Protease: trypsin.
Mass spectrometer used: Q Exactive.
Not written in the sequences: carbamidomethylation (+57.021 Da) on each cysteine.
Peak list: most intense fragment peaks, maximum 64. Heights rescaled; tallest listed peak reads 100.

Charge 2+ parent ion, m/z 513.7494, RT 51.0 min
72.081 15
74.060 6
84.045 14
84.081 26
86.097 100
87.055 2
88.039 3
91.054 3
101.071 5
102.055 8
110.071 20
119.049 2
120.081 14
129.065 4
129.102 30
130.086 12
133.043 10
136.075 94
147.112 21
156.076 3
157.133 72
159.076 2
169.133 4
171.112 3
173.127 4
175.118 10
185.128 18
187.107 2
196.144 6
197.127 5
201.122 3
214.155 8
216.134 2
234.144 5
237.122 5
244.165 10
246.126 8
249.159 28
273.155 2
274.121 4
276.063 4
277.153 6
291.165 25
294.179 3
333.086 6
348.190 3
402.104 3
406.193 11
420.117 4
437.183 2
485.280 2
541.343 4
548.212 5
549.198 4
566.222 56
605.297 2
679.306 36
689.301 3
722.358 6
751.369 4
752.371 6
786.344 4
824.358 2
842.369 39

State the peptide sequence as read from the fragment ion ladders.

The neutral mass of the precursor (m/z 513.7494, 2+) is 1025.484 Da.

We read the y series from the C-terminus, starting from water plus a proton (19.018):
y1 147.112: +128.094 = K
y2 234.144: +87.032 = S
y3 291.165: +57.021 = G
y4 406.193: +115.028 = D
y5 566.222: +160.029 = C(+57.02)
y6 679.306: +113.084 = L/I
y7 842.369: +163.063 = Y
From the last y ion to the whole peptide (MH+): 184.12 = a gap consistent with A + L/I

Starting from a proton (1.007), the b series reads from the N-terminus:
b2 185.128: +184.121 = a gap consistent with A + L/I
b3 348.190: +163.062 = Y

The steps fix {184.121}YLCDGSK, where a mass stands for residues that they leave open. L is written for L/I.

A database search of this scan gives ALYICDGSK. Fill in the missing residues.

- AL: calculated 184.121, observed 184.121
Total: 1025.485 Da calculated, 1025.484 Da from the precursor.

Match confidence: 0.99
Peak annotations: [(84.08, "imm(K-NH3)"), (86.10, "imm(L/I)"), (88.04, "imm(D)"), (129.10, "y1-H2O"), (130.09, "y1-NH3"), (133.04, "imm(C(cam))"), (136.08, "imm(Y)"), (147.11, "y1"), (157.13, "a2"), (185.13, "b2"), (216.13, "y2-H2O"), (234.14, "y2"), (246.13, "int IC-CO"), (249.16, "int LY-CO"), (273.16, "y3-H2O"), (274.12, "int IC"), (276.06, "int CD"), (277.15, "int LY"), (291.17, "y3"), (333.09, "int CDG"), (348.19, "b3"), (406.19, "y4"), (420.12, "int CDGS"), (437.18, "int YIC"), (548.21, "y5-H2O"), (549.20, "y5-NH3"), (566.22, "y5"), (679.31, "y6"), (824.36, "y7-H2O"), (842.37, "y7")]